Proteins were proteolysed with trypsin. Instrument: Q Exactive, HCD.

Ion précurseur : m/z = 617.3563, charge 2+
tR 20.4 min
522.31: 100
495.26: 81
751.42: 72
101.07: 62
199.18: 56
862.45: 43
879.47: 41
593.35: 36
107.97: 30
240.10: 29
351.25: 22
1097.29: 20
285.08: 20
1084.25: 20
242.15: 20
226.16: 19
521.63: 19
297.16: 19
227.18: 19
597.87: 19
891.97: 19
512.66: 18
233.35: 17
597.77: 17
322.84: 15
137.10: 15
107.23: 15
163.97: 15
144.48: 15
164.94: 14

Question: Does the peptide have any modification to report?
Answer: Yes, list a heavy SILAC label on K12.

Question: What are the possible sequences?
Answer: LLQQGTAPAQAK[Label:13C(6)15N(2)] 99%

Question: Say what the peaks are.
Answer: 101.07 is immonium Q, 199.18 is a2, 226.16 is y2, 227.18 is b2, 242.15 is int(LQ), 297.16 is int(PAQ), 495.26 is y10-H2O^2+, 522.31 is y5, 593.35 is y6, 751.42 is y8, 862.45 is y9-NH3, 879.47 is y9

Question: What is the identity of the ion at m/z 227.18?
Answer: The ion observed at m/z 227.18 is b2. It represents the first 2 residues (LL), charge 1+.